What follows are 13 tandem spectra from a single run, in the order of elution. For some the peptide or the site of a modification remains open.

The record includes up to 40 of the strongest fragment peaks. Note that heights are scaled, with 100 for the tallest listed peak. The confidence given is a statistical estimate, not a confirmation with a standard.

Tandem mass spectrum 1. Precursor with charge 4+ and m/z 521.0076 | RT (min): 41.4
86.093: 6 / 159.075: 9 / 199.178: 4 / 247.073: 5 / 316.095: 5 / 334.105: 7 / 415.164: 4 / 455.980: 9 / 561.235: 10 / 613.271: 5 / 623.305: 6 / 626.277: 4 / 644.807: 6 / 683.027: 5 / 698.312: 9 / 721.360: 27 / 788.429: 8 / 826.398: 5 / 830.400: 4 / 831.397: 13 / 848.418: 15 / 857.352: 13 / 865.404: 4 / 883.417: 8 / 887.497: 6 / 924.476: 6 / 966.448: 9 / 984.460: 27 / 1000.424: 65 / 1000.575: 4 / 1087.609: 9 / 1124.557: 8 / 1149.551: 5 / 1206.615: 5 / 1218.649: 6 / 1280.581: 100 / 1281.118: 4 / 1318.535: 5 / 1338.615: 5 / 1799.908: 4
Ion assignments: nothing assigned
Matches: none found

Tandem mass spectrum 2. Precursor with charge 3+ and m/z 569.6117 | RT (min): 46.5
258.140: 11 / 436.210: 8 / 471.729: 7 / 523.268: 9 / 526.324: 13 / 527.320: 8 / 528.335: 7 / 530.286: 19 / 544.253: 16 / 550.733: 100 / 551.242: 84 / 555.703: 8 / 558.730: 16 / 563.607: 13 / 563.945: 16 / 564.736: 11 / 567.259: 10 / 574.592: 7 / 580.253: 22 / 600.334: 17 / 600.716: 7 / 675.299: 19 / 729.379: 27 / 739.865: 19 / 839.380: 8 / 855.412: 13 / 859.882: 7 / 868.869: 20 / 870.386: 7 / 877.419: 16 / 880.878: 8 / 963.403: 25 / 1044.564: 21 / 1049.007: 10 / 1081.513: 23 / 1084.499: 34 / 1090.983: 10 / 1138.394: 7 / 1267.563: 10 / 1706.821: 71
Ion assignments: 600.334: y6, 739.865: y14++, 258.140: y2-H2O, 563.607: p-H2O+++, 563.945: p-NH3+++, 1706.821: p
Matches: {"EVNTENVGIEAGPVEK plus a sodium ion in place of a proton (+21.982 Da), site not determined": "40%"}

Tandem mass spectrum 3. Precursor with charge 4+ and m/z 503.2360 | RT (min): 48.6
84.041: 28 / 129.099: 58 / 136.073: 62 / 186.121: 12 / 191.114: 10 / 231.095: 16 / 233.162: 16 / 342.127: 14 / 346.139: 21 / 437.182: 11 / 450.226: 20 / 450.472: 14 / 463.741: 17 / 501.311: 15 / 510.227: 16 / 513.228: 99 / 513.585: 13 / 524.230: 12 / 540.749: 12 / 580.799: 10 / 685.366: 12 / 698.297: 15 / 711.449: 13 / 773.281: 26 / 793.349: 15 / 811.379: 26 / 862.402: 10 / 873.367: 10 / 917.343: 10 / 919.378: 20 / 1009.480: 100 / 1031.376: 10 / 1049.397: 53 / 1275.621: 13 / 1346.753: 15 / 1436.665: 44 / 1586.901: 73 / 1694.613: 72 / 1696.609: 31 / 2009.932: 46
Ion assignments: 463.741: y8++, 580.799: y10++, 1275.621: y11, 136.073: imm Y
Matches: {"TKPEDYDYAVFHQPNGK picked at isotope +1": "35%", "TKPEDYDYAVFHQPN(+0.98)GK": "15%"}
Deamidation and a 13C precursor both add about 1 Da.

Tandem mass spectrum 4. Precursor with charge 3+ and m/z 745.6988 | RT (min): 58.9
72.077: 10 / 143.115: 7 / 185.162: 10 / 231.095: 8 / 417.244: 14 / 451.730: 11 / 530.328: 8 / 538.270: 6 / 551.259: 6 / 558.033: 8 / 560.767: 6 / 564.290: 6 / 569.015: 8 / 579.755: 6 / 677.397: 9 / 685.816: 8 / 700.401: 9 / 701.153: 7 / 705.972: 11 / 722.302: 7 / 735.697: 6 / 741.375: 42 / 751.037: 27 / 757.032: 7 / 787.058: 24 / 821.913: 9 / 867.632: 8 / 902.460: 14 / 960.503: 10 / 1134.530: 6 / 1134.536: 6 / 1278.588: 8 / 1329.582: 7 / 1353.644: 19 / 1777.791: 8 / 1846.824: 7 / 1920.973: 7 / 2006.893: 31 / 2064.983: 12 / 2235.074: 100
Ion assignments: 2064.983: y22, 1278.588: b13, 143.115: a2, 2235.074: p
Matches: {"VAEGEIGGLALTEPGAGSDAAAIK with a calcium ion in place of two protons (+37.947 Da); the site is not settled": "30%", "ISKTKAEEDSENNEELIER picked at isotope +1": "25%"}
Another sequence also explains some of the peaks.

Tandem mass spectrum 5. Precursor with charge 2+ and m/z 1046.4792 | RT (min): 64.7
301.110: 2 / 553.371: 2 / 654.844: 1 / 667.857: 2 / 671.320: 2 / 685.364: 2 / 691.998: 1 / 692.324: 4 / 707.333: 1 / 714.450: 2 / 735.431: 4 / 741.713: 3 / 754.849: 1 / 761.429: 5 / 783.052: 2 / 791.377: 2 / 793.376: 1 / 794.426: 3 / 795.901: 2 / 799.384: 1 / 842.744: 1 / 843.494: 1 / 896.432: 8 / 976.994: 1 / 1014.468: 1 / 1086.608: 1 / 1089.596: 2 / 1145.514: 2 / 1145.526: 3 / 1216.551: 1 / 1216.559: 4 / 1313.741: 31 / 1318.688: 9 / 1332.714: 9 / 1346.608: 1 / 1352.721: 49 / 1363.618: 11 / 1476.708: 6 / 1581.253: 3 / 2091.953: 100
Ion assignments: 799.384: y7, 1014.468: y9, 1145.514: y10, 1216.551: y11, 1363.618: y12, 1476.708: y13, 896.432: y16++, 301.110: b3, 1346.608: y12-NH3, 2091.953: p
Matches: {"N(+0.98)GQSDLLFAMNTGHGEFPR": "70%", "NGQ(+0.98)SDLLFAMNTGHGEFPR": "15%"}
The peaks do not settle the modification site.

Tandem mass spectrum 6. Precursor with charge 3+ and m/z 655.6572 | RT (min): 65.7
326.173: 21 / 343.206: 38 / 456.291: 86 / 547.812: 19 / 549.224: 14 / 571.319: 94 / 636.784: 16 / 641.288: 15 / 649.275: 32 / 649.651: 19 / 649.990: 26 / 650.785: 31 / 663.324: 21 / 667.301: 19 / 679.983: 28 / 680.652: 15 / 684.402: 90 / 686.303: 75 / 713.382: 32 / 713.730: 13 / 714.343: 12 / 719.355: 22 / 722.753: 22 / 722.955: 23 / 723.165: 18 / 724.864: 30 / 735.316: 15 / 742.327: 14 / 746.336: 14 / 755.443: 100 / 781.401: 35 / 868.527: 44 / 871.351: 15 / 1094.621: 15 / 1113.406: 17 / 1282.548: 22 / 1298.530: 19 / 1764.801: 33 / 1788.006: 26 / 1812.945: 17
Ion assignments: nothing assigned
Matches: unknown

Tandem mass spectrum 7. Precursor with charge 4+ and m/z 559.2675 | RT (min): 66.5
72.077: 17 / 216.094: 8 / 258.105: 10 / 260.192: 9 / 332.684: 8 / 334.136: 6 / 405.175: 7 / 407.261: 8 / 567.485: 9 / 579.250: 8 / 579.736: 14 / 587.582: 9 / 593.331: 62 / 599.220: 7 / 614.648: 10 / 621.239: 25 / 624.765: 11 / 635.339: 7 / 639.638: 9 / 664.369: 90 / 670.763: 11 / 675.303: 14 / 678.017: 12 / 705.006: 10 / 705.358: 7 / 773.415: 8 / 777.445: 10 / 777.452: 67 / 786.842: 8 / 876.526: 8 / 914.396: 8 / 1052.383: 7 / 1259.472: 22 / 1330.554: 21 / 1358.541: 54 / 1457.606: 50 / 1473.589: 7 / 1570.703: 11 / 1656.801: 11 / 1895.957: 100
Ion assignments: 260.192: y2, 407.261: y3, 593.331: y5, 664.369: y6, 332.684: y6++, 777.452: y7, 876.526: y8, 216.094: b2, 1259.472: b13, 1358.541: b14, 1457.606: b15, 1570.703: b16, 1330.554: a14, 405.175: internal AGEF
Matches: {"SQDTAVGDGTTTSVVLAGEFLK plus a calcium ion in place of two protons (+37.947 Da), site not determined": "40%"}

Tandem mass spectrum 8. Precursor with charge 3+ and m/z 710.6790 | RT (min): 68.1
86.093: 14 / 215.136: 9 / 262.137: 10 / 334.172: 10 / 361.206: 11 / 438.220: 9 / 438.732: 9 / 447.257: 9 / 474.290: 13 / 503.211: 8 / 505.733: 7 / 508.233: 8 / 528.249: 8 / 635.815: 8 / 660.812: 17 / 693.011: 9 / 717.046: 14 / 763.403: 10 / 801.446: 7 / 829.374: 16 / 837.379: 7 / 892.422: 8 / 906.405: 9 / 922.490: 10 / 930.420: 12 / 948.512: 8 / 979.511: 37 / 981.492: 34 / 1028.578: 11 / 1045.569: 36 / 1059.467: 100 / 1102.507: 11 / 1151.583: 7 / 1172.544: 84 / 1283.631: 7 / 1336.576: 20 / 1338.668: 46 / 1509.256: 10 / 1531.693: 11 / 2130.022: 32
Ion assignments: nothing assigned
Matches: no confident match

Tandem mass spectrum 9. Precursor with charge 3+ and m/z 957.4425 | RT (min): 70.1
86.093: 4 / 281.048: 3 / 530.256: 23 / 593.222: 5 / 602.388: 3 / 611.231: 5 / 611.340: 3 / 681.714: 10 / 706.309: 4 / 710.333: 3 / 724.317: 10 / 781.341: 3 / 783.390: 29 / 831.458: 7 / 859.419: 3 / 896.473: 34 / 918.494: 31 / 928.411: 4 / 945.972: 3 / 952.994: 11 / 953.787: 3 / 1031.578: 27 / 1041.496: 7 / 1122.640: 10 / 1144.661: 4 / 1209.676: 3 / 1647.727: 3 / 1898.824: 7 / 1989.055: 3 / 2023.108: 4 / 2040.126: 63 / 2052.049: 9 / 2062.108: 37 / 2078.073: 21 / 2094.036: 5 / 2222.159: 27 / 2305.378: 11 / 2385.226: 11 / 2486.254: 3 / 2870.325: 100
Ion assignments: 530.256: y6, 859.419: y9, 611.231: b6, 724.317: b7, 781.341: b8, 928.411: b9, 1041.496: b10, 1647.727: b16, 1898.824: b18, 593.222: b6-H2O, 706.309: b7-H2O, 2870.325: p
Matches: {"SGDSTYLGFIPDGSLVHNIETVPGDGGK plus a calcium ion in place of two protons (+37.947 Da), site not determined": "40%"}

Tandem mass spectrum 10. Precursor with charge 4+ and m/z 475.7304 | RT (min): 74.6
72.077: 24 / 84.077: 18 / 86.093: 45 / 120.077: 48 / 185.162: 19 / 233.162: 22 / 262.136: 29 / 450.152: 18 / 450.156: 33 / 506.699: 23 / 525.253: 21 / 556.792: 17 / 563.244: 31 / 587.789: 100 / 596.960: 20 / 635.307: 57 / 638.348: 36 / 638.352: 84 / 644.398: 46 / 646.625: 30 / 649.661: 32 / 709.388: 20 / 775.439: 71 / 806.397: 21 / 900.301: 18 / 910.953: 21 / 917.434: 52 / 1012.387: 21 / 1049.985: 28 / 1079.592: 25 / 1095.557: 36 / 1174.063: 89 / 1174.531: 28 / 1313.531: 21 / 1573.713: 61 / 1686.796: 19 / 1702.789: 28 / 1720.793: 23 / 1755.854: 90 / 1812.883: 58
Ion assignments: 262.136: y2, 644.398: y6, 775.439: y7, 806.397: y14++, 1755.854: y16, 1812.883: y17, 1012.387: b10, 1313.531: b13
Matches: {"SGGSVNETELIMGLVIDK and a calcium ion in place of two protons (+37.947 Da), position not fixed by the fragments": "40%"}

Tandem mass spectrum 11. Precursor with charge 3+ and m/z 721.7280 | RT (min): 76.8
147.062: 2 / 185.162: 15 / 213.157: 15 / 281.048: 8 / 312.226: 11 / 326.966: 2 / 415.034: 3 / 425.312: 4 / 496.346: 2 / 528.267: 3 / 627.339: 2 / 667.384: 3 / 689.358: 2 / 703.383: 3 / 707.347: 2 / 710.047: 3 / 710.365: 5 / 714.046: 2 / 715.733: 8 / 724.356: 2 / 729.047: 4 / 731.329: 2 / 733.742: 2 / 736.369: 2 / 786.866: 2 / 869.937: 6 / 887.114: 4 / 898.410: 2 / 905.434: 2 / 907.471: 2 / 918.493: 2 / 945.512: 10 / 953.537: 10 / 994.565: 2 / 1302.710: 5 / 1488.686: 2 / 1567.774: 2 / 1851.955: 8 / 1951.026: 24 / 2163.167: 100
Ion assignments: 667.384: y5, 994.565: y8, 1302.710: y11, 869.937: y15++, 1851.955: y16, 1951.026: y17, 213.157: b2, 312.226: b3, 425.312: b4, 496.346: b5, 185.162: a2, 715.733: p-H2O+++, 2163.167: p
Matches: {"LVVIAEDVNPPEVVYFIPK and a sodium ion in place of a proton (+21.982 Da), position not fixed by the fragments": "40%"}

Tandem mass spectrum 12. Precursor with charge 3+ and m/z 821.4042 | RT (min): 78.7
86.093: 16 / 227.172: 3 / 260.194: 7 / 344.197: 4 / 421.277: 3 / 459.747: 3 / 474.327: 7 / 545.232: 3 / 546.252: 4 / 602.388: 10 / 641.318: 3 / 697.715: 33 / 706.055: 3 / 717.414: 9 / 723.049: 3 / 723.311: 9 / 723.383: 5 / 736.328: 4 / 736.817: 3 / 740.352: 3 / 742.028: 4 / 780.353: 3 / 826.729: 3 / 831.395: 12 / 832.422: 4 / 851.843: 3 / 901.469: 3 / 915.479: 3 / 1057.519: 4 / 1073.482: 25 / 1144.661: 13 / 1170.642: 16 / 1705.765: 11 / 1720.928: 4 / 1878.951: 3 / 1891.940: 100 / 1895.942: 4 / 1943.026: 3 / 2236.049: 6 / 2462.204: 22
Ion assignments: nothing assigned
Matches: no reliable match

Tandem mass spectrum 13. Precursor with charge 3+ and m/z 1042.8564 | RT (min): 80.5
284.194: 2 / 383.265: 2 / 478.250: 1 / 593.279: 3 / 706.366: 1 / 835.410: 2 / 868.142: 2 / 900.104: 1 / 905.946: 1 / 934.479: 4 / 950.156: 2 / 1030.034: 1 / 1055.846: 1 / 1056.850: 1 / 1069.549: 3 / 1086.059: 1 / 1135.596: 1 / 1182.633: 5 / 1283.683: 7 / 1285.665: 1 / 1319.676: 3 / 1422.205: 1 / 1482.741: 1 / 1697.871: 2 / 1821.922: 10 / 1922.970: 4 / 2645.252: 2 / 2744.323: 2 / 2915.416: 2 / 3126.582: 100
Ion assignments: 478.250: y4, 593.279: y5, 706.366: y6, 835.410: y7, 934.479: y8, 1319.676: y12, 1482.741: y13, 1821.922: y16, 1922.970: y17, 2645.252: y23, 2744.323: y24, 1422.205: y25++, 383.265: b4, 3126.582: p
Matches: {"VIAVVDEEDVLTPLEYGNTIVEIDTETK, carrying a sodium ion in place of a proton (+21.982 Da) at an undetermined site": "40%"}

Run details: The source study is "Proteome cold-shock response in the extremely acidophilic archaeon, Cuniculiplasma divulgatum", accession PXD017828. The specimen is from Cuniculiplasma divulgatum. The study asks how the acidophilic archaeon Cuniculiplasma divulgatum responds to a short cold shock. Triplicate exponential cultures grown at 37 °C were split; one half was placed at 0 °C for 3 h while the other half stayed at 37 °C, and intracellular proteomes were compared by label-free quantification. Cleavage enzyme: trypsin.